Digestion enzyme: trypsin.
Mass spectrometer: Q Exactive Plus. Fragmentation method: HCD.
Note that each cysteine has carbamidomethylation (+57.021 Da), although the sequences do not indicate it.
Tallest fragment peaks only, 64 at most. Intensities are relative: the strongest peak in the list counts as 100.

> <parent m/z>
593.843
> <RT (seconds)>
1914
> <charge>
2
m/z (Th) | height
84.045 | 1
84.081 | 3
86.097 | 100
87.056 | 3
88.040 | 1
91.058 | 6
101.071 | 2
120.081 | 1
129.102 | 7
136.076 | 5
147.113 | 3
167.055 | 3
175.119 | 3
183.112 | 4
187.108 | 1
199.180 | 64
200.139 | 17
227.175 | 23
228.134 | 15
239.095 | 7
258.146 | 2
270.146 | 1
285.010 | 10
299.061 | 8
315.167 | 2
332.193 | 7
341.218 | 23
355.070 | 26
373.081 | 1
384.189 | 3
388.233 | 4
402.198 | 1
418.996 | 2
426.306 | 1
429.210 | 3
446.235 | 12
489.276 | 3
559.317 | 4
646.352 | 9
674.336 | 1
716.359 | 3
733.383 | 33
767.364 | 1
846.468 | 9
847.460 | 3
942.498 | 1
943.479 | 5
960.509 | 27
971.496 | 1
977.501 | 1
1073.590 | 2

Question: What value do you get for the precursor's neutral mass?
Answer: By the relation M = (m/z − 1.00728) × 2, M is 1185.671 Da.

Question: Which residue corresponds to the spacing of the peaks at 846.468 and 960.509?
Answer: Gap 114.041: asparagine (N), residue mass 114.043.

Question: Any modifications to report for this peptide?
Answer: No, none to report.

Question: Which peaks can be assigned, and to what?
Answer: y1 +K at 147.113, y3 +GQ at 332.193, y4 +N at 446.235, y5 +I at 559.317, y6 +S at 646.352, y7 +S at 733.383, y8 +I at 846.468, y9 +N at 960.509, y10 +I at 1073.590, b2 +II at 227.175, b3 +N at 341.218, y1-18 at 129.102, y2-17 at 258.146, y3-17 at 315.167, y4-17 at 429.210, y7-17 at 716.359, y9-18 at 942.498, y9-17 at 943.479, a2 at 199.180, internal-IN-28 at 200.139, internal-IN at 228.134, internal-NISS at 402.198, Q-17 immonium at 84.045, K-17 immonium at 84.081, L/I immonium at 86.097, N immonium at 87.056, Q immonium at 101.071

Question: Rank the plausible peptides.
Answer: IINISSINGQK (confidence 99%)